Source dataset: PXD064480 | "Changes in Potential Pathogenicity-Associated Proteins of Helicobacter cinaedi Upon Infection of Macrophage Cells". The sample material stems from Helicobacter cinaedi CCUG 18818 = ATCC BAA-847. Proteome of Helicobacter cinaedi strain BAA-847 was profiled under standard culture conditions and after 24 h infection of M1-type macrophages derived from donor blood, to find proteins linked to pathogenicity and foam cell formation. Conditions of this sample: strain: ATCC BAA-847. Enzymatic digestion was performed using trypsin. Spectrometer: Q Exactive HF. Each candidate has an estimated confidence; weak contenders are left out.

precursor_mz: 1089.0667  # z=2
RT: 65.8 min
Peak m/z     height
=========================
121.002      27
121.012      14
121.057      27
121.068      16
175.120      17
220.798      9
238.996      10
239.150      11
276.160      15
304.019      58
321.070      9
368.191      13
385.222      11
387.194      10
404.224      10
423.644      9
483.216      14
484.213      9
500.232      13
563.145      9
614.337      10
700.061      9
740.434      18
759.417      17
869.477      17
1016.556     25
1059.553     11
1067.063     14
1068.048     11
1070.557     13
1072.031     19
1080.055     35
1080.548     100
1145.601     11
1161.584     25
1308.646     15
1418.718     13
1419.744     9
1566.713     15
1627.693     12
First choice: VREIIEEYEKENQLQTR
Estimated probability: 0.99
Other candidates: -
Formula: C93H153N27O33 | Theoretical neutral mass: 2176.1124 Da | Error: +3.0 ppm | Matched intensity: 51% | Bonds covered: 9 of 16 | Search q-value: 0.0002 | Source protein: ATP-dependent zinc metalloprotease FtsH (ftsH_2, A0AAI8ML69) | Protein positions: 607-623 | Organism: Helicobacter cinaedi | Order not shown by the fragments: V1-E3, K10-E11, N12-L14, Q15-T16
Marked peaks: 175.120 y1+; 239.150 b2-NH3+; 368.191 b3-NH3+; 385.222 b3+; 387.194 y3-NH3+; 404.224 y3+; 740.434 b6+; 759.417 y6+; 869.477 b7+; 1016.556 y8+; 1080.055 p-H2O++; 1080.548 p-NH3++; 1145.601 y9+; 1161.584 b9+; 1308.646 y10+; 1418.718 b11+; 1566.713 y12+